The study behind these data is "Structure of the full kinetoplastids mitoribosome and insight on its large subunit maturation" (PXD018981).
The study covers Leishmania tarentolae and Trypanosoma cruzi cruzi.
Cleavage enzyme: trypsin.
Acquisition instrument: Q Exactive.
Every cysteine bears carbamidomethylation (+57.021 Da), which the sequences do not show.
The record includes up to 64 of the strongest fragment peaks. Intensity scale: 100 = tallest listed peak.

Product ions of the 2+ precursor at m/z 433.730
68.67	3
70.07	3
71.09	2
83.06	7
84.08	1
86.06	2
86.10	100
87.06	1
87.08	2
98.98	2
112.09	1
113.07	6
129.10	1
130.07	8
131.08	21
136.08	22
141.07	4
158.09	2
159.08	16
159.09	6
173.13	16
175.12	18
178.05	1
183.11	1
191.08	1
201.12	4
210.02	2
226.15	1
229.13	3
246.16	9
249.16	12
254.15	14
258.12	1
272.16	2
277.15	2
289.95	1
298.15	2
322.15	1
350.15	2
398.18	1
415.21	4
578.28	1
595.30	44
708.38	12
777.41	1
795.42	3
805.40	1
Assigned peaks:
175.12,y1+
246.16,y2+
595.30,y4+
298.15,y4++
708.38,y5+
795.42,y6+
159.08,b2+
272.16,b3+
158.09,y1-NH3+
229.13,y2-NH3+
415.21,y3-NH3+
578.28,y4-NH3+
777.41,y6-H2O+
141.07,b2-H2O+
254.15,b3-H2O+
131.08,a2+
173.13,int(SL-CO)
183.11,int(SL-H2O)
201.12,int(SL)
249.16,int(LY-CO)
258.12,int(WA)
277.15,int(LY)
322.15,int(YW-CO)
350.15,int(YW)
86.10,immonium L/I
112.09,immonium R-NH3
136.08,immonium Y
159.09,immonium W
Candidate: ASLYWAR
Conf.: 95%
Modified residues: none | Formula: C41H59N11O10 | Monoisotopic mass: 865.4446 Da | Share of listed intensity explained: 87% | Cleavages seen: 5 of 6 | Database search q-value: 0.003 | Species: Leishmania tarentolae | Measured neutral mass: 865.445 Da | Order taken from the database: Y4-W5